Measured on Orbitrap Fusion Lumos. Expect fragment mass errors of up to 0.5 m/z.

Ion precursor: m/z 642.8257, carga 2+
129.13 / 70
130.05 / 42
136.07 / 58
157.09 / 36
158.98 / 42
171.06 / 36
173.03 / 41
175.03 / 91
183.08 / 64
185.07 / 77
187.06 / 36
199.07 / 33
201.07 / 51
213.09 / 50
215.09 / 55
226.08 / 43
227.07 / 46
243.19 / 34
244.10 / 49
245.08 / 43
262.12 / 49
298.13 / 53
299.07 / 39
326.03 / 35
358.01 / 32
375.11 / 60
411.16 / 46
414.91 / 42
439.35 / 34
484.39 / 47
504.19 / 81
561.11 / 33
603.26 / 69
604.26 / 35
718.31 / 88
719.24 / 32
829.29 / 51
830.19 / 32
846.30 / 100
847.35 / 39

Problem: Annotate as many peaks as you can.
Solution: 175.03 is y1 +R; 262.12 is y2 +S; 375.11 is y3 +I; 504.19 is y4 +E; 603.26 is y5 +V; 718.31 is y6 +D; 846.30 is y7 +Q; 227.07 is b2 +[-17.0265]-QD; 326.03 is b3 +V; 199.07 is a2; 298.13 is a3; 604.26 is y5 isotope; 719.24 is y6 isotope; 847.35 is y7 isotope

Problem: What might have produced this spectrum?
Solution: [-17.0265]-QDVIQDVEISR, 0.99

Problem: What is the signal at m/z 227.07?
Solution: m/z 227.07 is due to b2, that is, the first 2 residues (QD), charge 1+.

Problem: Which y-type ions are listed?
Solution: y1, y2, y3, y4, y5, y6 and y7.

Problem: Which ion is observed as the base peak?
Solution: That peak, m/z 846.30, is y7: the last 7 residues (QDVEISR), charge 1+.